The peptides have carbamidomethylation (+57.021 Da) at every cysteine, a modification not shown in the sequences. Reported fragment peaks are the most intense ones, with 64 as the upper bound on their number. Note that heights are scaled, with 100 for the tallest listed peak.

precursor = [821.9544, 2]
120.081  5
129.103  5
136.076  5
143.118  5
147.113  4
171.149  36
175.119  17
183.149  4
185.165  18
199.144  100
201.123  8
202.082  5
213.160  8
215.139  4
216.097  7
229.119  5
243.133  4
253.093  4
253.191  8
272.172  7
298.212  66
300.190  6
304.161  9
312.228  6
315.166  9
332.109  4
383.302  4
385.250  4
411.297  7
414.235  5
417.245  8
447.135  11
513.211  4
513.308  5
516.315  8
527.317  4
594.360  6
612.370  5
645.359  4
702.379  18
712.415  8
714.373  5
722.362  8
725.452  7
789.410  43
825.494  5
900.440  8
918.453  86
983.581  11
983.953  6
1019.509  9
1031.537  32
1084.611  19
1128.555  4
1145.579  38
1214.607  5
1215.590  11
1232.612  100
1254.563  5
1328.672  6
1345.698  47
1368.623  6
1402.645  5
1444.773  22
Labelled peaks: y11+ at 1232.61 | b2+ at 199.14 | y8+ at 918.45 | b3+ at 298.21 | y12+ at 1345.70 | y7+ at 789.41 | y10+ at 1145.58 | a2+ at 171.15 | y9+ at 1031.54 | y13+ at 1444.77 | internal VI-CO at 185.17 | y6+ at 702.38 | y1+ at 175.12 | y11-NH3+ at 1215.59 | y2+ at 304.16 | internal ISN at 315.17 | y3+ at 417.25 | y4+ at 516.32 | y8-H2O+ at 900.44 | internal IS at 201.12 | internal VI at 213.16 | b7+ at 725.45 | b4+ at 411.30 | internal VVI at 312.23 | internal VIS at 300.19 | y12-NH3+ at 1328.67 | b6-H2O+ at 594.36 | internal VISN at 414.24 | internal EV at 229.12 | y11-H2O+ at 1214.61 | internal SN at 202.08 | y13-NH3++ at 714.37 | b6+ at 612.37 | a4+ at 383.30 | internal IE at 243.13 | internal IE-CO at 215.14 | y5+ at 645.36 | y10-NH3+ at 1128.56
Possible sequences:
  VVVISNIESGEVLER 0.99
Molecular formula: C71H123N19O25
Theoretical neutral mass: 1641.8938 Da
Error: +0.3 ppm
Matched intensity: 82%
Bonds covered: 13 of 14
Protein match: Mitotic spindle assembly checkpoint protein MAD2A (MAD2L1, Q13257)
Position in protein: 85-99
Observed mass: 1641.894 Da

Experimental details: Sample source (organism): Homo sapiens. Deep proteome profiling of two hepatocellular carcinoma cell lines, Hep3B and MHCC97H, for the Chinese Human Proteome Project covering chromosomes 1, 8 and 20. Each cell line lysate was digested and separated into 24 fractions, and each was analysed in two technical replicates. The peptide ions were fragmented by HCD.